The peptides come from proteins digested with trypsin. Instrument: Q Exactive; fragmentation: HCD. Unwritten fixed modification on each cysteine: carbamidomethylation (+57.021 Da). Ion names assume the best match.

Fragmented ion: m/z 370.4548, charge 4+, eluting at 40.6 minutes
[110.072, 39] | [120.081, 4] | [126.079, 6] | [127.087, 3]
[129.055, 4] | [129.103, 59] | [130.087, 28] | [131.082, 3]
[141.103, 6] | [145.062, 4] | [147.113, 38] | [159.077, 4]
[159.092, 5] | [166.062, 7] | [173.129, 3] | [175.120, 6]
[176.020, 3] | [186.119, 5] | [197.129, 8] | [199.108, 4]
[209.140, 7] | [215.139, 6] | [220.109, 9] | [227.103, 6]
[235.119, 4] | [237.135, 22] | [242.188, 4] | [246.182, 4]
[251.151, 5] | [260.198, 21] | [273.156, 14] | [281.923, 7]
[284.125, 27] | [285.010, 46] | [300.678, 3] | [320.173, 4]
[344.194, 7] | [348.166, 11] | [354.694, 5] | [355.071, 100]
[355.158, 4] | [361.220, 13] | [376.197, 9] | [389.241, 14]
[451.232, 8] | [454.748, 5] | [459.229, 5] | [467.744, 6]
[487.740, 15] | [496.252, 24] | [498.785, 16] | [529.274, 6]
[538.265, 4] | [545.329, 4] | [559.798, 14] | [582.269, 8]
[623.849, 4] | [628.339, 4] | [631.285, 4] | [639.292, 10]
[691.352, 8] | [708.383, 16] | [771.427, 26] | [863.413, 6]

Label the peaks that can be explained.
110.072 → immonium H
129.103 → y1-H2O
130.087 → y1-NH3
147.113 → y1
186.119 → y3-H2O 2+
199.108 → b2-NH3
242.188 → y2-H2O
260.198 → y2
273.156 → b3
284.125 → internal PEG
344.194 → b4
354.694 → b7 2+
389.241 → y3
454.748 → y8 2+
459.229 → b9-NH3 2+
467.744 → b9 2+
487.740 → b10-NH3 2+
496.252 → b10 2+
545.329 → y5
559.798 → y10-NH3 2+
691.352 → b7-NH3
708.383 → b7
771.427 → y7

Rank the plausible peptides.
KSGAQVHPEGVELK (confident, 99%)

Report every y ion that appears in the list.
y1, y2, y3, y5, y7 and y8.